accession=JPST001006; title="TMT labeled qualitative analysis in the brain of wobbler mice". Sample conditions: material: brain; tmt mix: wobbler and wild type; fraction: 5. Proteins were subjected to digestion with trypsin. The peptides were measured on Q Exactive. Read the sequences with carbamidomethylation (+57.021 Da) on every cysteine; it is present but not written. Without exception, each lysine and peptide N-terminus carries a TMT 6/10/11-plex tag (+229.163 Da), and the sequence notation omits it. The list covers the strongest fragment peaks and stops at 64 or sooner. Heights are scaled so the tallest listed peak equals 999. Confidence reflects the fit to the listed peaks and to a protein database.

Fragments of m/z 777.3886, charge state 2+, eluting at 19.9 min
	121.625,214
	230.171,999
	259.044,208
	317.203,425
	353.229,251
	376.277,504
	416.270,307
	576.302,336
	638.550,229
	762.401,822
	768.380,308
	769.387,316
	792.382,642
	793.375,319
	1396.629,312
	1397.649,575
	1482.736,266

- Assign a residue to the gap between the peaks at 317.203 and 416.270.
  The difference is 99.067, which corresponds to valine (V), residue mass 99.068.

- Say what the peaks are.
  * 230.17 = tag ion
* 317.20 = b1
* 376.28 = y1
* 416.27 = b2
* 576.30 = b3
* 762.40 = y4
* 768.38 = parent-18^2+
* 792.38 = b5

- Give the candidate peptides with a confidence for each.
  SVCSEPCEK
Confidence: 0.99

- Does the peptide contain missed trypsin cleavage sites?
  There are none.

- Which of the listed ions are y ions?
  y1 and y4.

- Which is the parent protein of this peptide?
  Metabotropic glutamate receptor 5 (Grm5, Q3UVX5), residues 508 to 516.